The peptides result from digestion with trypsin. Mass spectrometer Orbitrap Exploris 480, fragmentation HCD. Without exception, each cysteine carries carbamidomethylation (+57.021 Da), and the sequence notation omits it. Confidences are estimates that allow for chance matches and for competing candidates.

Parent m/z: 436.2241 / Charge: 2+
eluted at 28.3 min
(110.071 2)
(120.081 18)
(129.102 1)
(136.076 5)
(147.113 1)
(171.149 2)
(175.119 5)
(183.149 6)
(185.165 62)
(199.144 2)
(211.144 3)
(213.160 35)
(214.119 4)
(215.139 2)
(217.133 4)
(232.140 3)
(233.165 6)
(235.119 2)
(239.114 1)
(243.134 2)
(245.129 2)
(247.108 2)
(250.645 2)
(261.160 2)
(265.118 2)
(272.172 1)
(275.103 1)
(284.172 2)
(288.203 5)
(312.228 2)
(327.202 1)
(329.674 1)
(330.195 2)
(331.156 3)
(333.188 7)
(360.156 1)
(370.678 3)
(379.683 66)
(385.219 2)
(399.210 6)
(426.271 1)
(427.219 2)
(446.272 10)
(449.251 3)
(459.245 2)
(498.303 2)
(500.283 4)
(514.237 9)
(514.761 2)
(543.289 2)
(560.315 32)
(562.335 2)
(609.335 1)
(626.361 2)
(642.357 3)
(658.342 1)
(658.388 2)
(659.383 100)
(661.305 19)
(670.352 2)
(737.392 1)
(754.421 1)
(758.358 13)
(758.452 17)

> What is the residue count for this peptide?
The peptide is 7 residues long.

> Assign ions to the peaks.
imm(H) 110.071; imm(F) 120.081; y1 175.119; a2 183.149; b2 211.144; y5(2+) 331.156; int PFD 360.156; y6-H2O(2+) 370.678; y6(2+) 379.683; y3 399.210; precursor-H2O(2+) 427.219; y4 514.237; y5 661.305; y6 758.358

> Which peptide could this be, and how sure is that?
LPFDHSR
Certainty: 0.98

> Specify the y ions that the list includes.
y1, y3, y4, y5 and y6.